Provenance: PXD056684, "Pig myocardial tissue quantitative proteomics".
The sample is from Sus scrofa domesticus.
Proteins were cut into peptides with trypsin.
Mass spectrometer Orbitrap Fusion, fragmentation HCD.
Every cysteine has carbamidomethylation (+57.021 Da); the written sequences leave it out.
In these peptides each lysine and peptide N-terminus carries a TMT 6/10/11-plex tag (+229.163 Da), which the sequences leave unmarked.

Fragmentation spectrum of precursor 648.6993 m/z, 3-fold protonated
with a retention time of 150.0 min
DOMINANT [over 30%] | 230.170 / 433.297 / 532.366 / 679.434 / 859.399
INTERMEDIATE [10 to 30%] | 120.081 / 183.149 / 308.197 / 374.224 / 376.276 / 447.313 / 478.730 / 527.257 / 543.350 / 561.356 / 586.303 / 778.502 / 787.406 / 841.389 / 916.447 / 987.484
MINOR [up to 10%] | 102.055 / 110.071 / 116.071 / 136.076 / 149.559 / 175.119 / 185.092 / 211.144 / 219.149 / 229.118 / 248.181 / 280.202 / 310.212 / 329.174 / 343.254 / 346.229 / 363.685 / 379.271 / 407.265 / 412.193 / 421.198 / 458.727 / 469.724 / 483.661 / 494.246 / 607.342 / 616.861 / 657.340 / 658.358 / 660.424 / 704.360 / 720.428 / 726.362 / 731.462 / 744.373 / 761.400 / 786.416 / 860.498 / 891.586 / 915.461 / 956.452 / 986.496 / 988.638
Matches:
- GSPDASDPPLVFVGK 99%
Modified residues: only the fixed ones; Chemical formula: C83[13C]8H144N18[15N]2O26; Calculated mass: 1943.0770 Da; Matched intensity: 63%; Measured neutral mass: 1943.076 Da; Order taken from the database: G1-S2, P3-D4
Labelled peaks:
376.276,y1
433.297,y2
532.366,y3
679.434,y4
778.502,y5
891.586,y6
988.638,y7
543.350,y8(2+)
374.224,b2
586.303,b4
657.340,b5
744.373,b6
859.399,b7
956.452,b8
726.362,b6-H2O
841.389,b7-H2O
346.229,a2
183.149,int(PL-CO)
185.092,int(SP)
211.144,int(PL)
308.197,int(PPL)
310.212,int(PLV)
407.265,int(PPLV)
120.081,imm(F)
230.170,cleaved tag